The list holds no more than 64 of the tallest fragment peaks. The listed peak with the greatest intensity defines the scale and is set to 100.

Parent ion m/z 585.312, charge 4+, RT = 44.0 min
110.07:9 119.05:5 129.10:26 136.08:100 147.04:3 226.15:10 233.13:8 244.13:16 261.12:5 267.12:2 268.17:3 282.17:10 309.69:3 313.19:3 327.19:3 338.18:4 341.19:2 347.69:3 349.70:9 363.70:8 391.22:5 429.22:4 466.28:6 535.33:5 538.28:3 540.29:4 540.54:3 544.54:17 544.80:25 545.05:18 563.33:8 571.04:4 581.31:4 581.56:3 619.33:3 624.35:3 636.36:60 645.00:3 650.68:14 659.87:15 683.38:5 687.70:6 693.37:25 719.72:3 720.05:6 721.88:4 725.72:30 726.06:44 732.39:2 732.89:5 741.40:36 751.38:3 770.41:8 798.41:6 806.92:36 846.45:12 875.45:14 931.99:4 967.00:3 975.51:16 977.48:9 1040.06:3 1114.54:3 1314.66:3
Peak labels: 244.13 = y2 +PQ | 636.36 = y5 +HRV | 751.38 = y6 +D | 624.35 = y10^2 | 659.87 = y11^2 +A | 741.40 = y12^2 +Y | 806.92 = y13^2 +M | 538.28 = y13^3 | 875.45 = y14^2 +H | 931.99 = y15^2 +L | 975.51 = y16^2 +S | 650.68 = y16^3 | 693.37 = y17^3 +K | 725.72 = y18^3 +P | 544.54 = y18^4 | 261.12 = b2 +YP | 363.70 = b6^2 | 429.22 = b7^2 +M | 619.33 = y5-17 | 732.39 = y12-18^2 | 732.89 = y12-17^2 | 798.41 = y13-17^2 | 967.00 = y16-17^2 | 233.13 = a2 | 226.15 = int(PK) | 313.19 = int(PKS) | 338.18 = int(SLH) | 466.28 = int(KSLH) | 563.33 = int(PKSLH) | 110.07 = immonium H | 136.08 = immonium Y | 544.80 = y18^4 iso1 | 545.05 = y18^4 iso2 | 726.06 = y18^3 iso1
Best hit: YPKSLHMYANRLLDHRVPQ 0.99
Chemical formula: C105H164N32O27S; Theoretical neutral mass: 2337.2164 Da; Measured neutral mass: 2337.219 Da; Order not shown by the fragments: N10-L13, H15-V17, P18-Q19

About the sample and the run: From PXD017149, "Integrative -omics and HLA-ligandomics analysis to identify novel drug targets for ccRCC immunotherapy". Sampled organism(s): Homo sapiens. Experimental condition: material: tumor tissue; clinical group: clear cell renal cell carcinoma; extract: HLA class II peptides (Tü39 and L243 immunoprecipitation). No protease step here; the peptides were measured undigested. MS instrument: LTQ Orbitrap | fragmentation: HCD.